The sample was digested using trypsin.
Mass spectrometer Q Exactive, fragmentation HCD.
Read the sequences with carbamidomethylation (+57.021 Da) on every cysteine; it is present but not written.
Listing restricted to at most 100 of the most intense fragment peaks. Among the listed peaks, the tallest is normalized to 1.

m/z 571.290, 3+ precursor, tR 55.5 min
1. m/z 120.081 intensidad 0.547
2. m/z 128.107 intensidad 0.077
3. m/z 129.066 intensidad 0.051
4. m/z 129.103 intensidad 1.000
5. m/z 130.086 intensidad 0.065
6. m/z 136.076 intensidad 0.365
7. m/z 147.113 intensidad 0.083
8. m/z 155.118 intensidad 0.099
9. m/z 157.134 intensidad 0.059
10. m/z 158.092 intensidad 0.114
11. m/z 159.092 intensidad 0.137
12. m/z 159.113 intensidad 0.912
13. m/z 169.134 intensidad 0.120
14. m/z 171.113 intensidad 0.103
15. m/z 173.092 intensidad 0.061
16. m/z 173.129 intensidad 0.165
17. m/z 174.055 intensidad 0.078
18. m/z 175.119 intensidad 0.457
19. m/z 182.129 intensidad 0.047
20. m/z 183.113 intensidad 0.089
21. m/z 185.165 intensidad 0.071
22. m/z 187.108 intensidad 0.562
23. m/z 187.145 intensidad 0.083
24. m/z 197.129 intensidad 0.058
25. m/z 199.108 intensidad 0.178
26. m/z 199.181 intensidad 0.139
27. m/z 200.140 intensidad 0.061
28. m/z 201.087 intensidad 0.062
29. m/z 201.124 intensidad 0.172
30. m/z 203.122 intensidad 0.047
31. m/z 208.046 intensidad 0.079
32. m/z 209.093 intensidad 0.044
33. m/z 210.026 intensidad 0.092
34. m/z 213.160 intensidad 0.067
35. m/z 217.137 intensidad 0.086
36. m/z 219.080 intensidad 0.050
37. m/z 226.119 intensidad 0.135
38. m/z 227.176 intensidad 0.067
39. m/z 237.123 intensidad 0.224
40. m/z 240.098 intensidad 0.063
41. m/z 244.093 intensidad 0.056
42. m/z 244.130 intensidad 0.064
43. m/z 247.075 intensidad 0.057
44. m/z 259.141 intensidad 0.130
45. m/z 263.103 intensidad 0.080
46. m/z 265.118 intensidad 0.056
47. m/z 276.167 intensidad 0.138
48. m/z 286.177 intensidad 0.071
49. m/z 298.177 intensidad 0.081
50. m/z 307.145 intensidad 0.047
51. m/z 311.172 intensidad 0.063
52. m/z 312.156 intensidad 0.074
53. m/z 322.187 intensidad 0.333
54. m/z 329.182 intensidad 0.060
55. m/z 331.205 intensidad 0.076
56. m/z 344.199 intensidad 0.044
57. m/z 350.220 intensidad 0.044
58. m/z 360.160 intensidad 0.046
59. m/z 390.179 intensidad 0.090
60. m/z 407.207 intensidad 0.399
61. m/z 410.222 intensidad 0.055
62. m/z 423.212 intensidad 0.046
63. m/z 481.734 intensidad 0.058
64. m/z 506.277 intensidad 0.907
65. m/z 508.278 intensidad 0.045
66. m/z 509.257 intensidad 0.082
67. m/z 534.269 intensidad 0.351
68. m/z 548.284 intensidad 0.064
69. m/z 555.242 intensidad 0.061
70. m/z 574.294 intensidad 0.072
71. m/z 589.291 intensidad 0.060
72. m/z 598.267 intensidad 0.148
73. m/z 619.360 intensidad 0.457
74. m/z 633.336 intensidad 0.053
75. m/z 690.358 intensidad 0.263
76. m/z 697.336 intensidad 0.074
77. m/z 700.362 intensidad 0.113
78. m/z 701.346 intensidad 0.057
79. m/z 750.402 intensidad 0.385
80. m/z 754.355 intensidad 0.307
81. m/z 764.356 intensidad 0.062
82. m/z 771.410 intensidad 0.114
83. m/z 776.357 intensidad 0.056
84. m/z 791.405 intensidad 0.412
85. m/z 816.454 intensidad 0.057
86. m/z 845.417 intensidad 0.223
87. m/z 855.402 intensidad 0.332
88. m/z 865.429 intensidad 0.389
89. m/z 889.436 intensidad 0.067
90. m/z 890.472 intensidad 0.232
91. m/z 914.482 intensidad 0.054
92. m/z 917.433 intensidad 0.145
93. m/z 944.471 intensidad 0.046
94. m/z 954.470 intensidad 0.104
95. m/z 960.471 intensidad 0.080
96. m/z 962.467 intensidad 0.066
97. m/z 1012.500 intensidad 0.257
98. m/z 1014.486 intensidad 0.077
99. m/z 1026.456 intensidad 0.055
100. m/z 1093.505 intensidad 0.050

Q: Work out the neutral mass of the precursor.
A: 1710.848 Da, the result of (m/z minus 1.00728) times 3.

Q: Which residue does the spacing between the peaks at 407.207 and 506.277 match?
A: The match is valine (V): gap 99.070, residue mass 99.068.

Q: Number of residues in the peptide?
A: It has 14 residues.

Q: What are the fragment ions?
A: 506.277 y4, 120.081 imm. F, 619.360 y5, 175.119 y1, 407.207 y3, 865.429 y7, 750.402 y6, 1012.500 y8, 276.167 y2, 259.141 y2-NH3, 158.092 y1-NH3, 700.362 b6, 390.179 y3-NH3, 183.113 b2-NH3, 312.156 b3-NH3, 962.467 b8, 311.172 b3-H2O, 555.242 b5-NH3, 200.140 b2, 329.182 b3, 481.734 b8^2, 1093.505 b9, 182.129 b2-H2O, 360.160 int. DMI, 344.199 int. MIV

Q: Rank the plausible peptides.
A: KAEQDKFDMIVMTR, very strong